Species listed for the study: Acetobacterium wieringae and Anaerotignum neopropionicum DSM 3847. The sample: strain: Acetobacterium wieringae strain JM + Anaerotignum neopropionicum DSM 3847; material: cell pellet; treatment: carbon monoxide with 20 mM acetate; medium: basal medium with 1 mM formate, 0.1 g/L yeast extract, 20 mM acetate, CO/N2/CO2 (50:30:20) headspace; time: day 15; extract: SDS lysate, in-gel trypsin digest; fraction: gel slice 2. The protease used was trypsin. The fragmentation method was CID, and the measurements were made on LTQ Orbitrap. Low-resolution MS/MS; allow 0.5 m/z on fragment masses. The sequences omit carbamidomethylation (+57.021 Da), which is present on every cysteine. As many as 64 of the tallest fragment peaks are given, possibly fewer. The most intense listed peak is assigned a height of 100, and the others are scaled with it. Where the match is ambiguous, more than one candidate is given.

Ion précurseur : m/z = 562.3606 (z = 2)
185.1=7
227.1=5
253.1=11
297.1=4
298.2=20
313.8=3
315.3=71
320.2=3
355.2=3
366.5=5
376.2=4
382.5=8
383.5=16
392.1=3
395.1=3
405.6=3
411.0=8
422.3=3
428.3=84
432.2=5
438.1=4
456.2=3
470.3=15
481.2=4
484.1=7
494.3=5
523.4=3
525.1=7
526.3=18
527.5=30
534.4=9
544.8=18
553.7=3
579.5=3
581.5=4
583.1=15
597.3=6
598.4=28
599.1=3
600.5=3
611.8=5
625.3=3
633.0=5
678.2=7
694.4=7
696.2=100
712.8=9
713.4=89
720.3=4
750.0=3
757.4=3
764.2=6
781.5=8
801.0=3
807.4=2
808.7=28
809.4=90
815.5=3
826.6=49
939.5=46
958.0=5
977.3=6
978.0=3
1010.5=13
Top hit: IALLDAVIPAK
Reliability: confident, 99%
Elemental formula: C53H94N12O14; Share of listed intensity explained: 71%; Backbone bonds with an ion: 8 of 10; Protein match: Iron-containing alcohol dehydrogenase (FXB42_01820, A0A5D0WWM4); Protein's organism: Acetobacterium wieringae; Peptide ends: one end was not made by the enzyme
Interpreted peaks: 185.1 b2; 297.1 y3-H2O; 298.2 b3; 315.3 y3; 428.3 y4; 470.3 y9++; 526.3 b5; 527.5 y5; 597.3 b6; 598.4 y6; 696.2 b7; 713.4 y7; 781.5 a8; 809.4 b8; 826.6 y8; 939.5 y9; 1010.5 y10